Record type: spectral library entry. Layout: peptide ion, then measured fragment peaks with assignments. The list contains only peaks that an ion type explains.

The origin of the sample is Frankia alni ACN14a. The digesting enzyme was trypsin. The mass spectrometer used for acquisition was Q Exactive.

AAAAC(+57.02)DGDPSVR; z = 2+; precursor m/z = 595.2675
115.09 | 20 (a2); 133.04 | 11 (Imm-C(cam)); 143.08 | 47 (b2); 175.12 | 20 (y1); 204.08 | 3 (internal-AC(+57.02)-CO);
214.12 | 54 (b3); 232.08 | 8 (internal-AC(+57.02)); 257.16 | 9 (y2-NH3); 276.07 | 6 (internal-C(+57.02)D); 285.16 | 9 (b4);
303.11 | 6 (internal-AAC(+57.02)); 343.21 | 5 (y3-H2O); 374.15 | 3 (internal-AAAC(+57.02)); 444.19 | 4 (y8-H2O++); 448.12 | 7 (internal-C(+57.02)DGD);
453.19 | 14 (y8++); 458.27 | 100 (y4); 630.32 | 20 (y6); 745.35 | 30 (y7); 905.38 | 34 (y8);
976.42 | 17 (y9); 1047.45 | 8 (y10)
Confidence: high, 99%

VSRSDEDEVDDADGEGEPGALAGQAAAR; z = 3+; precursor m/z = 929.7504
226.12 | 11 (internal-PGA); 231.06 | 2 (internal-DD); 244.09 | 4 (internal-ADG); 245.08 | 1 (internal-DE); 246.15 | 3 (y2);
302.10 | 6 (internal-DDA); 317.19 | 3 (y3); 330.13 | 1 (internal-VDD); 339.20 | 5 (internal-PGAL); 343.21 | 1 (b3);
359.12 | 3 (internal-DADG); 373.13 | 3 (internal-ADGE); 388.23 | 5 (y4); 410.24 | 4 (internal-PGALA); 417.12 | 3 (internal-DDAD);
491.77 | 39 (y11++); 516.29 | 2 (y5); 545.27 | 4 (b5); 573.31 | 19 (y6); 624.25 | 4 (b11++);
644.35 | 27 (y7); 674.31 | 4 (b6); 757.43 | 17 (y8); 789.34 | 8 (b7); 828.47 | 6 (y9);
830.33 | 1 (b16-NH3++); 885.49 | 11 (y10); 918.38 | 15 (b8); 965.52 | 3 (y11-NH3); 982.54 | 100 (y11);
1017.45 | 14 (b9); 1111.58 | 3 (y12); 1132.47 | 10 (b10); 1168.60 | 12 (y13); 1247.50 | 12 (b11);
1318.54 | 8 (b12); 1354.66 | 4 (y15); 1433.56 | 14 (b13); 1469.69 | 3 (y16); 1490.60 | 3 (b14);
1619.63 | 5 (b15); 1676.65 | 4 (b16); 1777.71 | 4 (a17); 1787.70 | 2 (b17-H2O); 1805.69 | 24 (b17)
Confidence: high, 99%